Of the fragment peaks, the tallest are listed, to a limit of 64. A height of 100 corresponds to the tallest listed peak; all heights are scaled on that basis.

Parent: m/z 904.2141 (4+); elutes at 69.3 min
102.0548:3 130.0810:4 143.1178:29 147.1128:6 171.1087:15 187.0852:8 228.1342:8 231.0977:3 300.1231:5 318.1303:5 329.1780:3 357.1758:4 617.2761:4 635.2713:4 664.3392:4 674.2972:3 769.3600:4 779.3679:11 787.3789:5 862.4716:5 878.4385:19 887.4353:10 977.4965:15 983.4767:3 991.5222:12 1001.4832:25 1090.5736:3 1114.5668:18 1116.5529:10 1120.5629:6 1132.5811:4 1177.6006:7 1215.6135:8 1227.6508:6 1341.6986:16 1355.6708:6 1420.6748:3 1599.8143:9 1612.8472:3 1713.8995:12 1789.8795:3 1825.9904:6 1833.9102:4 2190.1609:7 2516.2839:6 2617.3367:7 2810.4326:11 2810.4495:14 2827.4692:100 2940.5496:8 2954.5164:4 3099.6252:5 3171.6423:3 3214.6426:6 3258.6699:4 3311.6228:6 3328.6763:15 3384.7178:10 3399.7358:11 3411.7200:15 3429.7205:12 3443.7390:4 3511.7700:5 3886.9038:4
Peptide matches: {"AVGESTEIPLTYYHNNIVGTLNLLNSMQTHGVK": "99%"}
Formula: C159H253N43O51S; Calculated mass: 3612.8246 Da; Bond coverage: 16 of 32; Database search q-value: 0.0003; Order not shown by the fragments: A1-V2, S5-E7, P9-L10, H14-V18, G19-L21, S26-H30, G31-V32
Ions assigned: 102.0548 Imm-E, 143.1178 a2+, 147.1128 y1+, 228.1342 b3+, 231.0977 int(TE), 318.1303 int(EST), 357.1758 b4+, 674.2972 b7+, 769.3600 b8-H2O+, 787.3789 b8+, 887.4353 y8+, 983.4767 y9-H2O+, 1001.4832 y9+, 1114.5668 y10+, 1227.6508 y11+, 1341.6986 y12+, 1355.6708 b25-NH3++, 1612.8472 y15+, 2190.1609 y20+, 2516.2839 y22+, 2617.3367 y23+, 2810.4326 y25-NH3+, 2827.4692 y25+, 2940.5496 y26+, 3311.6228 b30+, 3443.7390 y31+

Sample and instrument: enzyme=trypsin.